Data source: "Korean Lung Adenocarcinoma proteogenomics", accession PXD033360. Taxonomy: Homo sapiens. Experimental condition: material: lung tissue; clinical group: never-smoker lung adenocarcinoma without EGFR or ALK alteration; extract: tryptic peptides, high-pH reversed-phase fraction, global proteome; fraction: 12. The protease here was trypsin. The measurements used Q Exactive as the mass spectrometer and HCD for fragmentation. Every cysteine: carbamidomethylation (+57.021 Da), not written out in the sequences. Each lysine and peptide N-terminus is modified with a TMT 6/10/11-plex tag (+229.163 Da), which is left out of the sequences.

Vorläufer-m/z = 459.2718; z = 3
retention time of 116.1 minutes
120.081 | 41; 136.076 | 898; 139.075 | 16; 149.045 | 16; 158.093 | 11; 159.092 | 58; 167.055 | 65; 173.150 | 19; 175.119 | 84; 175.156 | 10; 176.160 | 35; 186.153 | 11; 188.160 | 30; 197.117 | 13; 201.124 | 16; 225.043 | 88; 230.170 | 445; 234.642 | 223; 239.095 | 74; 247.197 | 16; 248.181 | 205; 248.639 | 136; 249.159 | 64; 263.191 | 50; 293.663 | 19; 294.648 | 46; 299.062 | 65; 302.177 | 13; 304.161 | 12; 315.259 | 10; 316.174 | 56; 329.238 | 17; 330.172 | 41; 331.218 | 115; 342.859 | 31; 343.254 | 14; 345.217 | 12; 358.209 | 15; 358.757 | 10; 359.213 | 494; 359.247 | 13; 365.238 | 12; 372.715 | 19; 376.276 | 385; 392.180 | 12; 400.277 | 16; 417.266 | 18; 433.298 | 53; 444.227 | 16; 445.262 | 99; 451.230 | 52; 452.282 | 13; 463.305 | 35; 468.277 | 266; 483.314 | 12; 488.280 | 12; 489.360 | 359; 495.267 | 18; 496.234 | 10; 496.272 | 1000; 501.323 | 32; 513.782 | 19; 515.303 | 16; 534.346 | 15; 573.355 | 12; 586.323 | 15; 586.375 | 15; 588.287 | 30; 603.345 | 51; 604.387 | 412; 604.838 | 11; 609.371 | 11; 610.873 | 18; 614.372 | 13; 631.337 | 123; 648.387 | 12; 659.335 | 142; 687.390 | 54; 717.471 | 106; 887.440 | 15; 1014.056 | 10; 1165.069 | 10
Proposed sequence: Q(+0.98)HYIDLK
Probability correct: 99%
PTMs: deamidation on Q1 | Calculated mass: 1374.7913 Da
Fragment ions: y1 at 376.28, y2 at 489.36, y3 at 604.39, y4 at 717.47, b1 at 359.21, b2 at 496.27, b2²⁺ at 248.64, b3 at 659.34, b3²⁺ at 330.17, b5 at 887.44, b5²⁺ at 444.23, y1-NH3 at 359.25, y3-H2O at 586.38, a1 at 331.22, a2 at 468.28, a3 at 631.34, internal YID at 392.18, immonium Y at 136.08, whole tag at 230.17